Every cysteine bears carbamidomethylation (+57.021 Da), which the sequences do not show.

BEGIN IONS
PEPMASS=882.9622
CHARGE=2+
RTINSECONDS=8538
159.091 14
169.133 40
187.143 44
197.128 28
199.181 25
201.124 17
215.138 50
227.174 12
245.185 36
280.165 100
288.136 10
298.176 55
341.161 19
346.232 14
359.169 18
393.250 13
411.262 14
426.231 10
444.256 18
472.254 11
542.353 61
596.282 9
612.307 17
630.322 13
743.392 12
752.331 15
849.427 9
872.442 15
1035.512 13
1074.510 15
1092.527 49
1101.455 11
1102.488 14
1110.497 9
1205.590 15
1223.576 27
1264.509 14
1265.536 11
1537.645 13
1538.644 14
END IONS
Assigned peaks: 245.19 [y2]; 346.23 [y3]; 542.35 [y5]; 288.14 [b2]; 359.17 [b3]; 472.25 [b4]; 630.32 [b6]; 872.44 [b8]; 1035.51 [b9]; 1092.53 [b10]; 1223.58 [b11]; 227.17 [y2-H2O]; 341.16 [b3-H2O]; 612.31 [b6-H2O]; 444.26 [a4]; 280.17 [int PVT-H2O]; 298.18 [int PVT]; 411.26 [int PVTL]; 159.09 [immonium W]
Ranking: {"WTAISALEYGMPVTLI": "99%"}
Molecular formula: C83H129N17O23S | Calculated mass: 1763.9168 Da | Precursor error: -3.9 ppm | Share of listed intensity explained: 57% | Bond coverage: 10 of 15 | Specificity: one end was not made by the enzyme | Order not fixed by the main ion series: W1-T2, S5-A6, L7-E8, P12-V13

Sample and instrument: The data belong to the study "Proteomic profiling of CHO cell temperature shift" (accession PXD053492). Origin (species): Cricetulus griseus. Digest: trypsin. The instrument was Orbitrap Eclipse, and the fragmentation method was HCD.